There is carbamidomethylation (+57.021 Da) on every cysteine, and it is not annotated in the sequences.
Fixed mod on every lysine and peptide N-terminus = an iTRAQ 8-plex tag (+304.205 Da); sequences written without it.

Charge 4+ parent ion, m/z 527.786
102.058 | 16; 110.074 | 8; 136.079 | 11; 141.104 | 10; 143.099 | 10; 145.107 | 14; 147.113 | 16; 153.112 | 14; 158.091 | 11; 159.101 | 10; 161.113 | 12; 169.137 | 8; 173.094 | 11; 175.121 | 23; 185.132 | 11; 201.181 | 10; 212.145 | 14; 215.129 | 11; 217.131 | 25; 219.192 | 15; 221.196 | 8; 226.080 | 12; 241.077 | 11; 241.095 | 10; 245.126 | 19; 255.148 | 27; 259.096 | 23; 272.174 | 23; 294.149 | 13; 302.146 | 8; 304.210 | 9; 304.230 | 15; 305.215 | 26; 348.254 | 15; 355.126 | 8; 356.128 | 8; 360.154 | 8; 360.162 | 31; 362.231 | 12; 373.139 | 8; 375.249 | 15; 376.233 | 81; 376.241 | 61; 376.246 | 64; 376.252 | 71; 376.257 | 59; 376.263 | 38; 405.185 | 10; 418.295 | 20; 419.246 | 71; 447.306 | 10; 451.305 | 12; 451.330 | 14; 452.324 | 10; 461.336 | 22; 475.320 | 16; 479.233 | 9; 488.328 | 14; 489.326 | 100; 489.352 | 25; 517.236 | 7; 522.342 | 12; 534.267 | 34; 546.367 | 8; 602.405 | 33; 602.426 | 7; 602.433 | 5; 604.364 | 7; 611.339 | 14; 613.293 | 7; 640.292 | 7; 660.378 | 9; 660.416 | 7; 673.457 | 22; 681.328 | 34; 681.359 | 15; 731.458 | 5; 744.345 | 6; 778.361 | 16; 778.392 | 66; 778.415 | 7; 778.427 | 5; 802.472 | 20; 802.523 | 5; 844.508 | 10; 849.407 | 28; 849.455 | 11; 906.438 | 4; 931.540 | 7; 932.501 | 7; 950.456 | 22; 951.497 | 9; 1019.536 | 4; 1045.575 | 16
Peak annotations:
| m/z | ion |
|---|---|
| 158.09 | y1-17 |
| 175.12 | y1 |
| 255.15 | y2-17 |
| 272.17 | y2 |
| 305.22 | intact tag |
| 348.25 | a1 |
| 355.13 | int. EEN-18 |
| 360.15 | int. PFD |
| 373.14 | int. EEN |
| 376.25 | b1 |
| 419.25 | y3 |
| 461.34 | a2 |
| 489.33 | b2 |
| 517.24 | y4-17 |
| 534.27 | y4 |
| 602.43 | b3 |
| 673.46 | b4 |
| 681.33 | y5 |
| 778.39 | y6 |
| 931.54 | b6 |
| 950.46 | y8 |
| 1045.58 | b7 |
Candidates, best first: {"AIIAEENLTAPFDFPR": "secure"}
Calculated monoisotopic mass: 2107.1257 Da
Cleavages seen: 13 of 15
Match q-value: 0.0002
Protein match: EF-hand domain-containing protein (Ahy_A05g025851, A0A444Z8W2)
Order taken from the database: T9-A10

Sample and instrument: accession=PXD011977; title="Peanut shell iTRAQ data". Organism of origin: Arachis hypogaea. Sample conditions: run type: fraction series; material: shell; extract: high-pH reversed-phase peptide fraction; itraq channels: mixed treatment conditions. Peptides were generated by digestion with trypsin. The spectra were recorded on TripleTOF 5600.